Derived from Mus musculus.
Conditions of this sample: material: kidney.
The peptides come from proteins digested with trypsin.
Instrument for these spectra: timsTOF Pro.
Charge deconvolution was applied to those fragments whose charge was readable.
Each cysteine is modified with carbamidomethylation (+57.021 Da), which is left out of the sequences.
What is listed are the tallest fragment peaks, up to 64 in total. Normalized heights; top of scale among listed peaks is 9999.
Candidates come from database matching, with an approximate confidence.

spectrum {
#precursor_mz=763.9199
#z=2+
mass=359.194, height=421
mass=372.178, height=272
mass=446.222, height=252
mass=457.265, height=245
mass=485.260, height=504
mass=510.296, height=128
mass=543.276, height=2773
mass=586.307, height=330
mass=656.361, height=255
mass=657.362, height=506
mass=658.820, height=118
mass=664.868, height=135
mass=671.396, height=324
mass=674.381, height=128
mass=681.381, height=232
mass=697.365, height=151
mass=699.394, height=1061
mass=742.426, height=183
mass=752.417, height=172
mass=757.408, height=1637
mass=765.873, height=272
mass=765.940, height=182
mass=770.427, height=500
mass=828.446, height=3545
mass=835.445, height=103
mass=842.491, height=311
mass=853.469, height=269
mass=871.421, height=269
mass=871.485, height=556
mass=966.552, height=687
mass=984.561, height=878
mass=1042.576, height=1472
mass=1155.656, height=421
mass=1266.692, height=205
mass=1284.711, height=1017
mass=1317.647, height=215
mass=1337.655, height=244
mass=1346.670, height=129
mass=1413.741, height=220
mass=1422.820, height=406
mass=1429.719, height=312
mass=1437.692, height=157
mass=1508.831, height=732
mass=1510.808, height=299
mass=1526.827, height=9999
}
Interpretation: LEELK(hib)ATLPSPDK
Confidence in the match: highly likely, 90%
Other candidates: none
Modified residues: hydroxyisobutyrylation on K5
Elemental formula: C68H115N15O24
Calculated mass: 1525.8239 Da
Precursor mass error: +0.9 ppm
Share of listed intensity explained: 85%
Cleavages seen: 10 of 12
Source protein: Ubiquitin-like modifier-activating enzyme 1 (Uba1, Q02053)
Location: 826-838
Measured neutral mass: 1525.825 Da
Interpreted peaks: 359.194 is y(3), 372.178 is b(3), 446.222 is y(4), 457.265 is a(4), 485.260 is b(4), 543.276 is y(5), 586.307 is int(EELK(hib)), 656.361 is y(6), 671.396 is a(5), 681.381 is b(5)-H2O, 699.394 is b(5), 752.417 is b(6)-H2O, 757.408 is y(7), 770.427 is b(6), 828.446 is y(8), 853.469 is b(7)-H2O, 871.485 is b(7), 966.552 is b(8)-H2O, 984.561 is b(8), 1042.576 is y(9), 1155.656 is y(10), 1266.692 is y(11)-H2O, 1284.711 is y(11), 1413.741 is y(12), 1526.827 is precursor